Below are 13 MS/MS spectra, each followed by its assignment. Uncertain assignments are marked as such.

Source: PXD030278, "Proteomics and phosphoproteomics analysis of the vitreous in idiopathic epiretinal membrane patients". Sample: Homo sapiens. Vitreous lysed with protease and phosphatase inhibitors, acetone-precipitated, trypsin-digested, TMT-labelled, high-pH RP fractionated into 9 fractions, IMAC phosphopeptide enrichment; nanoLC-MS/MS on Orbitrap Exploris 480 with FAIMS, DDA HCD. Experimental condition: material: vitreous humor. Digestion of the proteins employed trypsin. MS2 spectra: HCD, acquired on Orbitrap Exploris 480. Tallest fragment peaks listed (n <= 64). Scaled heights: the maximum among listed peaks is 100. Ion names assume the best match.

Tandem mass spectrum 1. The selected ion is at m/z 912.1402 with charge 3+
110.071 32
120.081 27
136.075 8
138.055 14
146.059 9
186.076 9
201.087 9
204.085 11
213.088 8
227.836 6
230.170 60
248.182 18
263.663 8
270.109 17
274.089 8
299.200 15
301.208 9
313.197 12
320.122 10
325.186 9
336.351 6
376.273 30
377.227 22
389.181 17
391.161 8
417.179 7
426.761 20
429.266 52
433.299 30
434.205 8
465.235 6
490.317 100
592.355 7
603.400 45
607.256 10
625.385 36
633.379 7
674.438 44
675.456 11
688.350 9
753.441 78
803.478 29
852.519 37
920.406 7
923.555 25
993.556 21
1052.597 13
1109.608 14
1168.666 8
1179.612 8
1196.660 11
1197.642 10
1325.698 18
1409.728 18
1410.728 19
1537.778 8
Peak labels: Imm-F 120.081, AE internal 201.087, PD internal 213.088, tag ion 230.170, PDG internal 270.109, b1 301.208, W(+3.99)E internal 320.122, QPV internal 325.186, y1 376.273, W(+3.99)EA internal 391.161, PDGF internal 417.179, b2 429.266, y2 433.299, y3 490.317, y4 603.400, b4 625.385, y5 674.438, b5 753.441, y6 803.478, b6 852.519, b7 923.555, y7 993.556, b8 1052.597, b9 1109.608, b10-NH3 1179.612, b10 1196.660, y9 1197.642, b11 1325.698, y11 1409.728, y11 M+1 1410.728, b13 1537.778
Putative peptide: (+229.16)-AQPVQVAEGSEPDGFW(+3.99)EALGGK(+229.16), 0.90
Bond coverage: 18 of 21; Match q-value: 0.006

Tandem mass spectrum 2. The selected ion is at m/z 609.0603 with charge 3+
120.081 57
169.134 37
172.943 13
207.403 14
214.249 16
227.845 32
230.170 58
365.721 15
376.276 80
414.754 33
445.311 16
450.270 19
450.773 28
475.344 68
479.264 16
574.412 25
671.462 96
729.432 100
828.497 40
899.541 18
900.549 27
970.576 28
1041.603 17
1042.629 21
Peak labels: tag ion 230.170, y1 376.276, y2 475.344, y3 574.412, y4 671.462, b5 729.432, b6 828.497, b7 899.541, b8 970.576, b9 1041.603
Putative peptide: (+229.16)-TLLGDVAAALPVVK(+229.16), 0.90
Bond coverage: 9 of 13; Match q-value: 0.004

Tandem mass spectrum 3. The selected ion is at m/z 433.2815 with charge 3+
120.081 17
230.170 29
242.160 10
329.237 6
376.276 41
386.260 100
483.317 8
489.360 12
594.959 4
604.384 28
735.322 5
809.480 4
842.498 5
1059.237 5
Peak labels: tag ion 230.170, b1 329.237, y1 376.276, b2 386.260, b3 483.317, y2 489.360, y3 604.384
Putative peptide: (+229.16)-VGPPLDIK(+229.16) as its M+1 isotope, 0.99
Bond coverage: 6 of 7; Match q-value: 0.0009

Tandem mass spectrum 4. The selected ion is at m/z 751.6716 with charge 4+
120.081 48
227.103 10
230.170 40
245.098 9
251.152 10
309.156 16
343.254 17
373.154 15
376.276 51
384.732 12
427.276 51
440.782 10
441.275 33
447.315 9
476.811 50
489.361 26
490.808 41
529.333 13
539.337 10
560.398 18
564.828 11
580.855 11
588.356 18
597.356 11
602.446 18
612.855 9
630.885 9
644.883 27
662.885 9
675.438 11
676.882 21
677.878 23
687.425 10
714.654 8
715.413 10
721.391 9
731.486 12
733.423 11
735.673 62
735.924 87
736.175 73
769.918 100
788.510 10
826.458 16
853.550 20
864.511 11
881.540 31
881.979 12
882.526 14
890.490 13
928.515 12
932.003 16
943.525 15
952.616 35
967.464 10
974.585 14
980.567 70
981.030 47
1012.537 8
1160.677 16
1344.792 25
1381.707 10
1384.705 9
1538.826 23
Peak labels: nothing assigned
Putative peptide: no reliable match

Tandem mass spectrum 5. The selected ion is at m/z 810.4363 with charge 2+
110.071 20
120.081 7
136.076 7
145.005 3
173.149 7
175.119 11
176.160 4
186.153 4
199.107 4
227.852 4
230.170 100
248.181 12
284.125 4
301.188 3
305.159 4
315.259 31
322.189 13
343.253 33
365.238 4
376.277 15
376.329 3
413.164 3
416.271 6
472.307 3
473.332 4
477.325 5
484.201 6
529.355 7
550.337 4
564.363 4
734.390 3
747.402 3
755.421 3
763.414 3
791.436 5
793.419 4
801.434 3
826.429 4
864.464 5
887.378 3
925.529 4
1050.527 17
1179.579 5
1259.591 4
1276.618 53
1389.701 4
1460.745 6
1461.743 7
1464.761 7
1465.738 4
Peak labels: Imm-F 120.081, y1 175.119, tag ion 230.170, PEG internal 284.125, y2-NH3 305.159, a1 315.259, y2 322.189, b1 343.253, b5 755.421, y7 793.419, precursor-NH3 2+ 801.434, y8 864.464, b7 925.529, y10 1050.527, y11 1179.579, y12-NH3 1259.591, y12 1276.618
Putative peptide: (+229.16)-IPEGEAVTAAEFR as its M+1 isotope, 0.99
Bond coverage: 8 of 12; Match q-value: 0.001

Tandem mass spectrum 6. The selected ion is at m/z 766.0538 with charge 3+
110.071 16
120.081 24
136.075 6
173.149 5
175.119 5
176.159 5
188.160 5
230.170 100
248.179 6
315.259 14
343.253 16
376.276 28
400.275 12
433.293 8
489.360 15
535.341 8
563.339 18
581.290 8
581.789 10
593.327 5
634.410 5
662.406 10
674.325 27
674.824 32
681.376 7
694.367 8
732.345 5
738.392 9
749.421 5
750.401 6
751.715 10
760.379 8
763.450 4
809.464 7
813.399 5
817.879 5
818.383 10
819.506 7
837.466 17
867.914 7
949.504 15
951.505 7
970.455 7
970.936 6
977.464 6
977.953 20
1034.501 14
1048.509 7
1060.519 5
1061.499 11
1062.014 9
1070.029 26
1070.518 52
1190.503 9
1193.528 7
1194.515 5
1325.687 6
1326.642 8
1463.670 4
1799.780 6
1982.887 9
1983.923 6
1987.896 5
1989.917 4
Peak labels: nothing assigned
Putative peptide: none found

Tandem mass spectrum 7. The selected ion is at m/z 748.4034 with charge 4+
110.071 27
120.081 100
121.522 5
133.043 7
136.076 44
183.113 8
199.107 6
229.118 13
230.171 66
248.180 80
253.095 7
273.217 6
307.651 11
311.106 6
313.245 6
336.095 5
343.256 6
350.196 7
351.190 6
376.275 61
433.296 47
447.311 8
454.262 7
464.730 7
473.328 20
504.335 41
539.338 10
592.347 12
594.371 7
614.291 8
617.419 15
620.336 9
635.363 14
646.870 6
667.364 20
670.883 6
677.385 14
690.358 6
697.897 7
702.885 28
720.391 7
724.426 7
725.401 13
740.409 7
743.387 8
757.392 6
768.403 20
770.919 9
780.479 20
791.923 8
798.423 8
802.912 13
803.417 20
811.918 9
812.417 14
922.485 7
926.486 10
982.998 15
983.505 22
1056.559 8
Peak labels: Imm-F 120.081, Imm-Y 136.076, LD internal 229.118, tag ion 230.171, y1 376.275, y2 433.296, y3 504.335, y4 617.419, b8 2+ 667.364, b9 2+ 702.885, b10 2+ 768.403, y5 780.479, b11-H2O 2+ 802.912, b11-NH3 2+ 803.417, b11 2+ 811.918, b11 2+ M+1 812.417, y16 2+ 922.485, b15 2+ 982.998, b15 2+ M+1 983.505
Putative peptide: (+229.16)-K(+229.16)IM(+15.99)NGEADAMSLDGGFVYIAGK(+229.16), 0.98
Bond coverage: 11 of 21; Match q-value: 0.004

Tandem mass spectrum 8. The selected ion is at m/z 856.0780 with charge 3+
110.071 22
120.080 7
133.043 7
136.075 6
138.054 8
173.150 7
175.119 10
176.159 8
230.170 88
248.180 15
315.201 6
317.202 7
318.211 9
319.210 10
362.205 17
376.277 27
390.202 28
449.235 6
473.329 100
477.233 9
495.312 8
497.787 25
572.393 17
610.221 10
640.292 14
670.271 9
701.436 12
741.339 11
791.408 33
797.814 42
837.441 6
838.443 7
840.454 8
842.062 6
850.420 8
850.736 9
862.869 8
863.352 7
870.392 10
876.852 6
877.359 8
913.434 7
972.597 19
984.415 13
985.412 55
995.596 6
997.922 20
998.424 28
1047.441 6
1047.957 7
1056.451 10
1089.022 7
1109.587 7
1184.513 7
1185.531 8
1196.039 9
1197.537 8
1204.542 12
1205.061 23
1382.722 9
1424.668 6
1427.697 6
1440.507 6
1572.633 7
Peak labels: Imm-C(cam) 133.043, Imm-Y 136.075, tag ion 230.170, a1 362.205, y1 376.277, b1 390.202, a2 449.235, y2 473.329, b2 477.233, y3 572.393, b3 640.292, y4 701.436, b4 741.339, y12 2+ 791.408, b5 870.392, y14 2+ 913.434, y7 972.597, b6 985.412, b7 1056.451, y17 2+ 1089.022, y8 1109.587, b8 1184.513, y10 1382.722
Putative peptide: (+229.16)-C(+57.02)SYTEDAQC(+57.02)IDGTIEVPK(+229.16) with a sodium ion in place of a proton (+21.982 Da) (unlocalised), 0.90

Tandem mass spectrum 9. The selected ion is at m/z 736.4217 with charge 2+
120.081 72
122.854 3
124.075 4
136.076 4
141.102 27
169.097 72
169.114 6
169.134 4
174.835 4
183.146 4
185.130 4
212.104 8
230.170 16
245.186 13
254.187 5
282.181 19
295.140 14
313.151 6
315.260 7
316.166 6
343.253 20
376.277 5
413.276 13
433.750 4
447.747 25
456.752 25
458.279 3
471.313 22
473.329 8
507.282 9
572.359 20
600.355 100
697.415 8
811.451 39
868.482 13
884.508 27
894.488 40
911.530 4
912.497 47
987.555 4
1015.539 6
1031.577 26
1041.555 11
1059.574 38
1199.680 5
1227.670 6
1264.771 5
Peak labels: Imm-F 120.081, PA-CO internal 141.102, PA internal 169.097, AI internal 185.130, PN internal 212.104, tag ion 230.170, y2 245.186, PAI internal 282.181, PNT-H2O internal 295.140, PNT internal 313.151, a1 315.260, FPA internal 316.166, b1 343.253, y4 413.276, b2 471.313, a3 572.359, b3 600.355, b4 697.415, b5 811.451, a6 884.508, b6-H2O 894.488, b6 912.497, a7 1031.577, b7-H2O 1041.555, b7 1059.574, b9 1227.670
Putative peptide: (+229.16)-IQEPNTFPAIL, 0.99
Bond coverage: 8 of 10; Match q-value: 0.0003

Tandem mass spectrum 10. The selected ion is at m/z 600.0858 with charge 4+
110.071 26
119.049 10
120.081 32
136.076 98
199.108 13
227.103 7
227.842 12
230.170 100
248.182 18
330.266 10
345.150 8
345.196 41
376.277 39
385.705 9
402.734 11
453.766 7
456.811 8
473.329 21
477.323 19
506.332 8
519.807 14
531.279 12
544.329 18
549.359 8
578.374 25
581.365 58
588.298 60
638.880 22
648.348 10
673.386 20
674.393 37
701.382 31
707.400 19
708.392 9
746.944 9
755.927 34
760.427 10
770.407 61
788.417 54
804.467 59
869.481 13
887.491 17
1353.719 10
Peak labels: Imm-Y 136.076, PE-CO internal 199.108, PE internal 227.103, tag ion 230.170, b1 345.196, y1 376.277, y5 2+ 402.734, y2 477.323, b2 531.279, ADK(+229.16) internal 544.329, y3 578.374, y6 2+ 581.365, b3 588.298, y7 2+ 638.880, a4 673.386, y8 2+ 674.393, b4 701.382, y4 707.400, y9 2+ 755.927, b5-H2O 770.407, b5 788.417, y5 804.467, b6-H2O 869.481, b6 887.491
Putative peptide: (+229.16)-N(+0.98)WGLSVYADK(+229.16)PETTK(+229.16), 0.99
Bond coverage: 14 of 14; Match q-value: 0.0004

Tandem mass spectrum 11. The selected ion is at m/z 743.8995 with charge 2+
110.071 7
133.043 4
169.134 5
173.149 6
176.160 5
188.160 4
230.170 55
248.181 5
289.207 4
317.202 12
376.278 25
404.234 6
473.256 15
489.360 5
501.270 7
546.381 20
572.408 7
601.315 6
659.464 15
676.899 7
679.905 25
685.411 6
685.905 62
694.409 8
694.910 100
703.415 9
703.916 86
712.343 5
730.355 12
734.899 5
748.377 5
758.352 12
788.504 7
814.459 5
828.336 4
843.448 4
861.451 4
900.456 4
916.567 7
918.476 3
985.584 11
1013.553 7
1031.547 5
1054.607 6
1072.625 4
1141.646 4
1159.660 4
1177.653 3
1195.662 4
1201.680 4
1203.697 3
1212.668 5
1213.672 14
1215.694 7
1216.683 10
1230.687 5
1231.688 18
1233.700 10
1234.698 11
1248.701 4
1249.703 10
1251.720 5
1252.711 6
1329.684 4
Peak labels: tag ion 230.170, a1 289.207, b1 317.202, y1 376.278, b2 404.234, b3-H3PO4 473.256, y2 489.360, y3 546.381, b4-H3PO4 601.315, y4 659.464, precursor-H3PO4 2+ 694.910, b5-H3PO4 730.355, precursor-H2O 2+ 734.899, y5 788.504, b5 828.336, b6-H3PO4 843.448, b7-H3PO4 900.456, y6 916.567, y7-H3PO4 985.584, b8-H3PO4 1013.553, y8-H3PO4 1072.625
Putative peptide: (+229.16)-SSS(+79.97)QELGLK(+229.16), 0.99
Bond coverage: 8 of 8

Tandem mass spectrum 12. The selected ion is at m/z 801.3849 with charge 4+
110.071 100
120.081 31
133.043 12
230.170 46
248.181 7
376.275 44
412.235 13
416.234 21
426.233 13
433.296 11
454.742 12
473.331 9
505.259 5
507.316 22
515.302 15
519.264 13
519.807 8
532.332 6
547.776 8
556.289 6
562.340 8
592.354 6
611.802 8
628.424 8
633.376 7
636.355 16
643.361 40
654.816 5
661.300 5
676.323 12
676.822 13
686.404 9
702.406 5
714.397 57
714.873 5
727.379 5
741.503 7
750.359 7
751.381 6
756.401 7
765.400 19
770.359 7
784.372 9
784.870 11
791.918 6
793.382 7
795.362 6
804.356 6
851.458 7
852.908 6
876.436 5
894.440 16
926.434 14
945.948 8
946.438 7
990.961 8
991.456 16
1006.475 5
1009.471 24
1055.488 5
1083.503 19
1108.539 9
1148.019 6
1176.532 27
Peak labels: nothing assigned
Putative peptide: unidentified

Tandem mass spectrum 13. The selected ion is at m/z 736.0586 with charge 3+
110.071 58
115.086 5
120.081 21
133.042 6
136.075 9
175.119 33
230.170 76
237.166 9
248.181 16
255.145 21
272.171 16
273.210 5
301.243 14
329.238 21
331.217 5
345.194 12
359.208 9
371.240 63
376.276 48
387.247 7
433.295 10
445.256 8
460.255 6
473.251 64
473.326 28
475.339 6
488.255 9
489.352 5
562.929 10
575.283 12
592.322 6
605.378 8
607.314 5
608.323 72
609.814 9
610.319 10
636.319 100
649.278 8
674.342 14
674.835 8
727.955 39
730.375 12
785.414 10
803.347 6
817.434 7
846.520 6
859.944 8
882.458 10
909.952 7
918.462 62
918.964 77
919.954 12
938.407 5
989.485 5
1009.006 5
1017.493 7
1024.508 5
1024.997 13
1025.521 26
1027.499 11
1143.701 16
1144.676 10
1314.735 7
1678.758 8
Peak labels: y1 175.119, tag ion 230.170, y2-NH3 255.145, y2 272.171, a1 331.217, b1 359.208, y3 371.240, a2 460.255, b2 488.255, b3 575.283, precursor-NH3 3+ 730.375, b5 785.414, y16 2+ 859.944
Putative peptide: (+229.16)-EESPLLIGQQSTVSDVPR with a sodium ion in place of a proton (+21.982 Da); the site is not settled, 0.35